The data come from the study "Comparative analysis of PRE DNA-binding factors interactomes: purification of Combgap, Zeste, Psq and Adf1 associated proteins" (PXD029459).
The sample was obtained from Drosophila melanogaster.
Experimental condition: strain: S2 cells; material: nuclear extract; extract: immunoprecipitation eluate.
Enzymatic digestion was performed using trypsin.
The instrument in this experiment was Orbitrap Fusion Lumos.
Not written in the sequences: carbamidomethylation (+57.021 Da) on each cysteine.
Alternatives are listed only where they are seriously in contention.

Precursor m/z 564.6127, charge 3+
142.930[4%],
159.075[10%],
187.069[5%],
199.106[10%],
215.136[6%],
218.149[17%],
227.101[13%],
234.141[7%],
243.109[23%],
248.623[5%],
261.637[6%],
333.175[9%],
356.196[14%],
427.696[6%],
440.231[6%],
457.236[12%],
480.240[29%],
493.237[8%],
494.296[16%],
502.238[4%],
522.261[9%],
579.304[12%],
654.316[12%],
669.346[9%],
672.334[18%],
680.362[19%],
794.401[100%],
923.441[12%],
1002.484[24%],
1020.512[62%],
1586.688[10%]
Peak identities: 199.106 is internal PE-CO, 218.149 is y2, 227.101 is internal PE, 243.109 is b2, 333.175 is y3, 356.196 is b3, 457.236 is b4, 480.240 is y4, 502.238 is y9-NH3^2, 579.304 is y5, 654.316 is b6-H2O, 672.334 is b6, 680.362 is y6, 794.401 is y7, 923.441 is y8, 1002.484 is y9-H2O, 1020.512 is y9
Peptide call: NQLTTNPENTVFDAK
Est. probability: 99%
Modified residues: none
Monoisotopic mass: 1690.8162 Da
Precursor mass error: +0.0 ppm
Share of listed intensity explained: 78%
Bonds covered: 11 of 14
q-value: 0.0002
Residues whose order the peaks leave open: N1-Q2, T5-N6, A14-K15